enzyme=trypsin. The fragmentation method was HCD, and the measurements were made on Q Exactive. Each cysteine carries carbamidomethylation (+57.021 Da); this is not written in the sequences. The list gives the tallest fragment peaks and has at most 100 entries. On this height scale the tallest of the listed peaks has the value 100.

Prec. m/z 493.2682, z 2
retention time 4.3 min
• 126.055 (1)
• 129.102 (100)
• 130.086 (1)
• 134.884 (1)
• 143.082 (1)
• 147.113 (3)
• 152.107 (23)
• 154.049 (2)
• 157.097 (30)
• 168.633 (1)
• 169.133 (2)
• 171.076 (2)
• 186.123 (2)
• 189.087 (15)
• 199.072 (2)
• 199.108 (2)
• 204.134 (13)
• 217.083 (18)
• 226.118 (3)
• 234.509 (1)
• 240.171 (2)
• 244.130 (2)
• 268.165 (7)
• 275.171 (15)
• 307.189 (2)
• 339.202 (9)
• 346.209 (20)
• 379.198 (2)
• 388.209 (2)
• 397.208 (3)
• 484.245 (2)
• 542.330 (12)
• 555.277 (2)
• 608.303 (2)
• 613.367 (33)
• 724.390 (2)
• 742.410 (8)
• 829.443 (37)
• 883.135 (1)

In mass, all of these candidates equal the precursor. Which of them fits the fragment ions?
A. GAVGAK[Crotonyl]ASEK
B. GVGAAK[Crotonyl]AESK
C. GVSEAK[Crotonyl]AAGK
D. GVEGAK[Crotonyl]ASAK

Pick C, GVSEAK[Crotonyl]AAGK. Looking at matched b and y ions, we get 1 for A, 3 for B, 11 for C and 3 for D.

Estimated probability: 0.99
Annotated peaks:
* 129.102 = a2
* 829.443 = y8
* 613.367 = y6
* 157.097 = b2
* 346.209 = y4
* 217.083 = int. SE
* 275.171 = y3
* 189.087 = int. SE-CO
* 204.134 = y2
* 542.330 = y5
* 339.202 = int. AK[Crotonyl]A
* 742.410 = y7
* 268.165 = int. AK[Crotonyl]
* 147.113 = y1
* 226.118 = b3-H2O
* 397.208 = int. EAK[Crotonyl]
* 244.130 = b3
* 199.072 = int. SE-H2O
* 379.198 = int. EAK[Crotonyl]-H2O
* 240.171 = int. AK[Crotonyl]-CO
* 186.123 = y2-H2O
* 307.189 = y6 2+
* 130.086 = y1-NH3
* 143.082 = int. AA